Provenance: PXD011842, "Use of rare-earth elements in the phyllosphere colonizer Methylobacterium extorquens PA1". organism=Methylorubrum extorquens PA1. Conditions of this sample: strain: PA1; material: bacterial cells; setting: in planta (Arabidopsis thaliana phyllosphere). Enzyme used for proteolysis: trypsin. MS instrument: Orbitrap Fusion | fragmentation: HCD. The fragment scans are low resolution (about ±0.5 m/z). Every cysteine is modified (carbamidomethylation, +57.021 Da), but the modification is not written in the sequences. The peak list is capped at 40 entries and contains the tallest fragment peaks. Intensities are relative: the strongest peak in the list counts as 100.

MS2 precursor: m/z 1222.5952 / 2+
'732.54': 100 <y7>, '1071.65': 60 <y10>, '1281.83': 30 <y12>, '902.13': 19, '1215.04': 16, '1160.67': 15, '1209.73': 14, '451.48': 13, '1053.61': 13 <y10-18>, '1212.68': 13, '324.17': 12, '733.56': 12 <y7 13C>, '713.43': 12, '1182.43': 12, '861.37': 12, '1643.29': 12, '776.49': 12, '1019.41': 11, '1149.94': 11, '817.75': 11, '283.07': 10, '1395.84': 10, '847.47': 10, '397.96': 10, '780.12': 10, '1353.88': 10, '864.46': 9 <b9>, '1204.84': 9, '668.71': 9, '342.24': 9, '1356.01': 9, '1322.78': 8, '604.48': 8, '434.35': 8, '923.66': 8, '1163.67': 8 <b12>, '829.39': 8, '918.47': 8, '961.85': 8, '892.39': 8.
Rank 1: LGTDASGFDLDAPLPEIPESNASK
Est. probability: 60%
Alternatives: something else - 40%
Neutral mass: 2443.176 Da